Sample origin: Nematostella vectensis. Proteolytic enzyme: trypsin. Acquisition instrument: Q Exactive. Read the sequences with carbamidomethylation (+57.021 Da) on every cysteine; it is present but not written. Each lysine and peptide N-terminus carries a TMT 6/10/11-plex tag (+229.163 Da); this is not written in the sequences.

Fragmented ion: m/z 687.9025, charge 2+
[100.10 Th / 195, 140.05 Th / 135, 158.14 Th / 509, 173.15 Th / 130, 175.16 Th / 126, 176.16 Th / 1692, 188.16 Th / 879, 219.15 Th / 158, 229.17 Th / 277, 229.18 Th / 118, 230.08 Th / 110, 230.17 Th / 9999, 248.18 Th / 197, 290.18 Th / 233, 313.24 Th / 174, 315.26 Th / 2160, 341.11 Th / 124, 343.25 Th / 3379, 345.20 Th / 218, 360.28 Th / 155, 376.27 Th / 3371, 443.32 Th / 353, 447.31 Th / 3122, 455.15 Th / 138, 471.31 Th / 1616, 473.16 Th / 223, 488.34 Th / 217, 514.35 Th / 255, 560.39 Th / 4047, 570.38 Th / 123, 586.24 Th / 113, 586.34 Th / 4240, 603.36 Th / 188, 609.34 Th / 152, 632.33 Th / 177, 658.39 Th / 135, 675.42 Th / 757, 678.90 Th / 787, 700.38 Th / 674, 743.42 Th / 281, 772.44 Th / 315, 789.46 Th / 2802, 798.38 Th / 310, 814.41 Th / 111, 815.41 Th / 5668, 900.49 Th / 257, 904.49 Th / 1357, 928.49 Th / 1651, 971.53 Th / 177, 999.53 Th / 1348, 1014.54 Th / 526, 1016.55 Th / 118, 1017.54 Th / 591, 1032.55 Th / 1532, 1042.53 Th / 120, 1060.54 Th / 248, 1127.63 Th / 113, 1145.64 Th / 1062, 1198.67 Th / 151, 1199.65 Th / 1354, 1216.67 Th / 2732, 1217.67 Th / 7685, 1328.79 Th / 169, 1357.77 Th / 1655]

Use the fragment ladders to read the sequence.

For precursor m/z 687.9025 and charge 2+: neutral mass 1373.790 Da.

y series, reading in from the C-terminus, initial value water plus a proton (19.018):
y1 376.27: +357.25 = K(+229.16)
y2 447.31: +71.04 = A
y3 560.39: +113.08 = L/I
y4 675.42: +115.03 = D
y5 789.46: +114.04 = N
y6 904.49: +115.03 = D
y7 1032.55: +128.06 = Q
From: last y ion; to: whole peptide (MH+); difference: 342.25 = L/I with the terminal +229.16

b ladder from the N-terminus, baseline proton = 1.007:
b1 343.25: +342.24 = L/I with the terminal +229.16
b2 471.31: +128.06 = Q
b3 586.34: +115.03 = D
b4 700.38: +114.04 = N
b5 815.41: +115.03 = D
b6 928.49: +113.08 = L/I
b7 999.53: +71.04 = A
Between the last b ion and the whole peptide (MH+ - H2O): 357.26 = K(+229.16)

The sequence assigned to this spectrum is LQDNDIAK, and its computed mass is 1373.792 Da. Telling L from I takes more than these masses.

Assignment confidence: 99%
Fragment annotation:
  376.27 y1
  447.31 y2
  560.39 y3
  675.42 y4
  789.46 y5
  904.49 y6
  1032.55 y7
  343.25 b1
  471.31 b2
  586.34 b3
  700.38 b4
  815.41 b5
  928.49 b6
  999.53 b7
  658.39 y4-NH3
  772.44 y5-NH3
  1014.54 y7-H2O
  798.38 b5-NH3
  315.26 a1
  443.32 a2
  900.49 a6
  971.53 a7
  678.90 prec-H2O 2+
  230.08 int(DN)
  473.16 int(QDND)
  230.17 whole tag